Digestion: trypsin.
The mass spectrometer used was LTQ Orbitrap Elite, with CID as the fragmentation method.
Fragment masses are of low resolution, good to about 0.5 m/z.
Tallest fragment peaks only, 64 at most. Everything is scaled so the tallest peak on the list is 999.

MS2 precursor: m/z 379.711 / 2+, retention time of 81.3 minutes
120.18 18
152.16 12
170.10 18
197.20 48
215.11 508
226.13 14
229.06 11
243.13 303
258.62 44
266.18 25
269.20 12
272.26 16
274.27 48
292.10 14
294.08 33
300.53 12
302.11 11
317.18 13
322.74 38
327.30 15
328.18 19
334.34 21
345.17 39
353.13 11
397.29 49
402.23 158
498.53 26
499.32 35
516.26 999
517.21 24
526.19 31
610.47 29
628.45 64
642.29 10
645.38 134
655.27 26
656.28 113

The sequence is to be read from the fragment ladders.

Precursor: m/z 379.711; charge: 2+; neutral mass: 757.407 Da.

y series from the C-terminal end, starting value H2O + H+ (19.018):
y2 274.27: +255.25 = a gap (could be R + V, in either order)
y3 345.17: +70.90 = A
y4 402.23: +57.06 = G
y5 516.26: +114.03 = N
y6 645.38: +129.12 = E
The last y ion falls 113.03 short of MH+, which corresponds to L/I

Sequence with mass gaps: LENGA<255.25>. L is written for L/I.

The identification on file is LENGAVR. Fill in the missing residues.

255.25 = VR (calculated 255.170)
Total: 757.408 Da calculated, 757.407 Da from the precursor.

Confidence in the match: 99%
Labelled peaks: 516.26: y5 | 215.11: a2 | 243.13: b2 | 402.23: y4 | 645.38: y6 | 397.29: b4-NH3 | 274.27: y2 | 258.62: y5^2 | 345.17: y3 | 499.32: y5-NH3 | 517.21: y5 M+1